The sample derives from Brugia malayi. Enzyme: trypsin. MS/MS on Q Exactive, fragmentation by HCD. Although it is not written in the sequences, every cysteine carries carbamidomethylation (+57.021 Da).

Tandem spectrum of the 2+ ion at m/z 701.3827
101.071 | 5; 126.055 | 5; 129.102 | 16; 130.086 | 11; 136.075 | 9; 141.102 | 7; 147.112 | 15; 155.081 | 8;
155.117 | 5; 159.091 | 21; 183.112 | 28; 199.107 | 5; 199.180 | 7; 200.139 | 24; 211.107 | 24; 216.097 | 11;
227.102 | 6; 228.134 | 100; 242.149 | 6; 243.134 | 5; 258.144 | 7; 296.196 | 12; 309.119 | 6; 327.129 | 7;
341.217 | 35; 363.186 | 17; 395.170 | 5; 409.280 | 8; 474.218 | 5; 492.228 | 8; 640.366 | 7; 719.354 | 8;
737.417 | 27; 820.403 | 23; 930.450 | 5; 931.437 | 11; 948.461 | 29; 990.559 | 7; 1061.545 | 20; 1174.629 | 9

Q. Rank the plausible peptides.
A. LNLLQTNLESEK
Est. probability: 0.99
Lower-ranked matches: -

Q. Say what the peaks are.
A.
* 147.112 = y1
* 363.186 = y3
* 492.228 = y4
* 719.354 = y6
* 820.403 = y7
* 948.461 = y8
* 1061.545 = y9
* 1174.629 = y10
* 228.134 = b2
* 341.217 = b3
* 129.102 = y1-H2O
* 130.086 = y1-NH3
* 258.144 = y2-H2O
* 474.218 = y4-H2O
* 930.450 = y8-H2O
* 931.437 = y8-NH3
* 211.107 = b2-NH3
* 200.139 = a2
* 216.097 = int(TN)
* 242.149 = int(LQ)
* 243.134 = int(LE)
* 101.071 = immonium Q

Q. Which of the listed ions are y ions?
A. y1, y3, y4, y6, y7, y8, y9 and y10.

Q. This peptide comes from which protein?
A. Major antigen (Bma-lfi-1.2, A0A4E9EQ38), residues 1702 to 1713.

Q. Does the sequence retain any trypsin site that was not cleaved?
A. There are none.

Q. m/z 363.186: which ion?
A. m/z 363.186: y3, the last 3 residues (SEK), charge 1+.